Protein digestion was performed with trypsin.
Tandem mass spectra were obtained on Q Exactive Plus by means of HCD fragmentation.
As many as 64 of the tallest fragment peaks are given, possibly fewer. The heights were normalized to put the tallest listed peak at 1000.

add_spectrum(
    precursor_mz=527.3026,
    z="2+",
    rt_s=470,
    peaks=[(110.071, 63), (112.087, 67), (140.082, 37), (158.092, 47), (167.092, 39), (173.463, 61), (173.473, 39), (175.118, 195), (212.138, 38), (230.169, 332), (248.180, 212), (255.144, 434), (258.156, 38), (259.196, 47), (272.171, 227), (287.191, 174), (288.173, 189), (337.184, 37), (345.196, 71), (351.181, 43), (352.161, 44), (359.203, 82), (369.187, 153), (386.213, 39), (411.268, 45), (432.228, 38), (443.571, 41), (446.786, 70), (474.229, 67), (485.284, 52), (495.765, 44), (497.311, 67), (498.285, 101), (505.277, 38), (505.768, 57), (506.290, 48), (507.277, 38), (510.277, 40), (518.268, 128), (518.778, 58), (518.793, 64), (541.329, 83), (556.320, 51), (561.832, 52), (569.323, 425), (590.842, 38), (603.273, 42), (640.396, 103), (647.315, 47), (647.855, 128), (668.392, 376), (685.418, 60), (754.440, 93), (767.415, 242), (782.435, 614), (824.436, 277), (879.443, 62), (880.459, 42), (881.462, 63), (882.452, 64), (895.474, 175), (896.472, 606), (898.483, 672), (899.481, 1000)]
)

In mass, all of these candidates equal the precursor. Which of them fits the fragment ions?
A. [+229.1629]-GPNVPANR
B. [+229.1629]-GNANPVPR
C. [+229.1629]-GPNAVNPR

C
Compare the matched b and y ions: 5 for A, 5 for B and 11 for C.

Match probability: 0.99
Fragment ions:
mz,ion
782.435,b6
255.144,y2-NH3
569.323,b4
668.392,b5
230.169,cleaved tag
767.415,y7
272.171,y2
175.118,y1
287.191,b1
369.187,y3-NH3
640.396,a5
498.285,b3
754.440,a6
541.329,a4
112.087,immonium R-NH3
518.793,p-NH3^2
485.284,y4
556.320,y5
158.092,y1-NH3
259.196,a1
386.213,y3